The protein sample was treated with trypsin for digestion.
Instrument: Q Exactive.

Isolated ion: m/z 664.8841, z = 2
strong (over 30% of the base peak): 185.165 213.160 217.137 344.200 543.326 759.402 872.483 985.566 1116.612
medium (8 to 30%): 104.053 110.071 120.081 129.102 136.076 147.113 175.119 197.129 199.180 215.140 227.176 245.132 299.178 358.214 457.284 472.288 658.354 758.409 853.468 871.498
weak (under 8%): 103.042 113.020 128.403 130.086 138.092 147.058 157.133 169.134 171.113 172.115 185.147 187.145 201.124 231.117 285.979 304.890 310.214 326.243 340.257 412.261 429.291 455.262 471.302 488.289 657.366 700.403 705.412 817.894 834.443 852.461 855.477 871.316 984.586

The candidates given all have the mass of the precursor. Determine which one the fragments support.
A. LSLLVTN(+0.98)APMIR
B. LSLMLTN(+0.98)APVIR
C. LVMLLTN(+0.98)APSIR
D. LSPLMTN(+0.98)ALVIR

Option C: LVMLLTN(+0.98)APSIR. Count of matched b and y ions: 2 for A, 2 for B, 11 for C and 2 for D.

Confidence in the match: firm, 99%
Ion assignments: 104.053 immonium M | 175.119 y1 | 185.165 a2 | 187.145 internal-LT-CO | 197.129 internal-LT-H2O | 199.180 internal-LL-CO | 201.124 internal-SI | 213.160 b2 | 215.140 internal-LT | 217.137 internal-ML-CO | 227.176 internal-LL | 231.117 internal-VM | 245.132 internal-ML | 344.200 b3 | 358.214 internal-MLL | 429.291 a4 | 455.262 y4-NH3 | 457.284 b4 | 472.288 y4 | 543.326 y5 | 658.354 y6 | 759.402 y7 | 872.483 y8 | 985.566 y9 | 1116.612 y10